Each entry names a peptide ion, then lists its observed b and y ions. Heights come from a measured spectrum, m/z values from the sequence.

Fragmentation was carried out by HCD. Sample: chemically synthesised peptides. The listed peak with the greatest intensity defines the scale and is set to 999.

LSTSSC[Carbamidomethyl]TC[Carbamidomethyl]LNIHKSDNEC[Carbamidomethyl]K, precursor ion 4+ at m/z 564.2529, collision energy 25
147.113,70 y1;
201.123,440 b2;
307.143,100 y2;
506.566,100 y12^3+;
509.225,200 y8^2+;
550.229,80 y4;
565.767,70 y9^2+;
593.592,430 y14^3+;
622.603,340 y15^3+;
622.788,290 y10^2+;
651.613,529 y16^3+;
679.330,300 y11^2+;
685.296,999 y17^3+;
703.300,60 b18^3+;
714.307,709 y18^3+;
752.288,90 y6;
759.345,539 y12^2+;
809.869,579 y13^2+;
880.383,80 y7;
889.885,330 y14^2+;
933.401,609 y15^2+;
976.917,480 y16^2+

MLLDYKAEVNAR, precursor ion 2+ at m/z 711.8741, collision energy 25
175.119,59 y1;
245.132,588 b2;
246.156,39 y2;
358.216,137 b3;
360.199,98 y3;
394.225,39 y7^2+;
459.267,176 y4;
473.243,353 b4;
475.756,255 y8^2+;
533.270,313 y9^2+;
588.310,235 y5;
589.812,979 y10^2+;
636.306,176 b5;
646.354,313 y11^2+;
659.347,999 y6;
764.401,78 b6;
787.442,588 y7;
835.438,118 b7;
950.505,490 y8;
964.481,78 b8;
1063.549,39 b9;
1065.532,470 y9;
1178.616,294 y10;
1248.629,20 b11;
1291.700,20 y11

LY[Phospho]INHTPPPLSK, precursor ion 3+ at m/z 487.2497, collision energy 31
147.113,250 y1;
234.145,240 y2;
271.171,60 y5^2+;
319.697,260 y6^2+;
357.121,340 b2;
361.157,410 b5^2+;
411.681,210 b6^2+;
444.282,200 y4;
460.207,20 b7^2+;
470.205,60 b3;
508.734,100 b8^2+;
541.334,579 y5;
584.248,160 b4;
638.387,999 y6;
673.829,180 y11^2+;
721.307,130 b5;
739.435,60 y7;
822.355,30 b6

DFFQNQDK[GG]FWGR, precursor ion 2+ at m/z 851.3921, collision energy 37
175.119,410 y1;
232.140,699 y2;
263.103,829 b2;
410.171,80 b3;
418.220,659 y3;
565.288,689 y4;
652.273,70 b5;
807.426,879 y5;
922.453,460 y6;
1050.512,400 y7;
1164.554,999 y8;
1292.613,340 y9;
1439.682,110 y10